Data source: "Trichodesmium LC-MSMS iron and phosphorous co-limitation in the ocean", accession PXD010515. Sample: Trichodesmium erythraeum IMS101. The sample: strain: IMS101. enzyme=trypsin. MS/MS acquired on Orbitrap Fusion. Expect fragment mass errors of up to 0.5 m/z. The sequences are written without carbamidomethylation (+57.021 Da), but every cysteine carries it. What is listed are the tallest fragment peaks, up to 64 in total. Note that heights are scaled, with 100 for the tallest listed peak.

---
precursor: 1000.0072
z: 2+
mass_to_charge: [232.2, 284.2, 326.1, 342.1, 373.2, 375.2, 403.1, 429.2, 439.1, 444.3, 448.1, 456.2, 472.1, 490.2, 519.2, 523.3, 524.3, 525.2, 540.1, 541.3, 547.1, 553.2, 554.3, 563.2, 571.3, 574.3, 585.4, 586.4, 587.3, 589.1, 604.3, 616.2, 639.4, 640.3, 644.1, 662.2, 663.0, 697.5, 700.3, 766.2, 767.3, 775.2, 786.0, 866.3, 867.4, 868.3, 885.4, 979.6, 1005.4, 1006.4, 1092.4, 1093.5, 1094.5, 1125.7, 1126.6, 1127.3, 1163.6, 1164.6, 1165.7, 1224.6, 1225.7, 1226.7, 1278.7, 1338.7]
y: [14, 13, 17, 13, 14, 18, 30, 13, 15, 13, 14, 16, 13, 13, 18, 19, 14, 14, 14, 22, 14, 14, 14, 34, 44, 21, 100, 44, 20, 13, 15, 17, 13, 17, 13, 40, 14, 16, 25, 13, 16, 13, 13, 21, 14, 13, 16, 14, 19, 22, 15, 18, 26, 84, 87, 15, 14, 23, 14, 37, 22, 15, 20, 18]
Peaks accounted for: y5 585.4, y6 700.3, y10 1125.7, y11 1224.6, b4 403.1, b5 563.2, b6 662.2, b7 775.2, b6-H2O 644.1, y5 13C 586.4, b6 13C 663.0, y11 13C 1225.7
Candidates, best first: {"DGDDCVIVPSLKDPEVLK": "fairly confident"}
PTMs: only the fixed ones
Theoretical neutral mass: 1997.9980 Da
Precursor error: +0.9 ppm
Intensity explained: 33%
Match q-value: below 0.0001
Protein match: 1-Cys peroxiredoxin (Tery_5038, Q10UX6)
Taxon: Trichodesmium erythraeum
Neutral mass: 1998.000 Da
Order taken from the database: D1-D4, P9-K12, P14-K18